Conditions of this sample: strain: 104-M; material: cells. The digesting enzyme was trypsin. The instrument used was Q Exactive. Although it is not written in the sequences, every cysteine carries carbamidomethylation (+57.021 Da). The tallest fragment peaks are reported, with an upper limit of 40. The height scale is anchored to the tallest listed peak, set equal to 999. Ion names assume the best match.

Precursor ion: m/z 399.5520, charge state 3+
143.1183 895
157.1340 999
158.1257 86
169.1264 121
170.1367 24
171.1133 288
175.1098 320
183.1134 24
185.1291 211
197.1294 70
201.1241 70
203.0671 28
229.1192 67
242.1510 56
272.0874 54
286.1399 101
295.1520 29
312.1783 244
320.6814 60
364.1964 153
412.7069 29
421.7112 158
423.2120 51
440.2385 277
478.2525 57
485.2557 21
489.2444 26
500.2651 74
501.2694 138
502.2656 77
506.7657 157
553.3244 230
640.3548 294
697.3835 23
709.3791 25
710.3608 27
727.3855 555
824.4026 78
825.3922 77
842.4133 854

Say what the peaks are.
312.1783 y2 +HR, 440.2385 y3 +Q, 553.3244 y4 +L, 640.3548 y5 +S, 320.6814 y5^2+, 727.3855 y6 +S, 364.1964 y6^2+, 842.4133 y7 +D, 421.7112 y7^2+, 478.2525 y8^2+ +L, 506.7657 y9^2+ +G, 185.1291 b2 +AL, 242.1510 b3 +G, 295.1520 y2-NH3, 423.2120 y3-NH3, 709.3791 y6-H2O, 710.3608 y6-NH3, 824.4026 y7-H2O, 825.3922 y7-NH3, 412.7069 y7-H2O^2+, 157.1340 a2, 143.1183 internal LG-CO, 171.1133 internal LG, 183.1134 internal SL-H2O, 201.1241 internal SL, 203.0671 internal DS, 229.1192 internal LD, 286.1399 internal GLD

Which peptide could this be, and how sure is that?
ALGLDSSLQHR
Probability: 99%

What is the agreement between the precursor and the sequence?
Theory gives m/z 399.5509; the error is then +2.7 ppm.

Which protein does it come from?
DUF3597 domain-containing protein (BruAb2_0856, Q577D7), residues 78 to 88.

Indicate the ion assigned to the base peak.
Ion a2 is the peak at m/z 157.1340: the first 2 residues (AL), charge 1+, minus CO.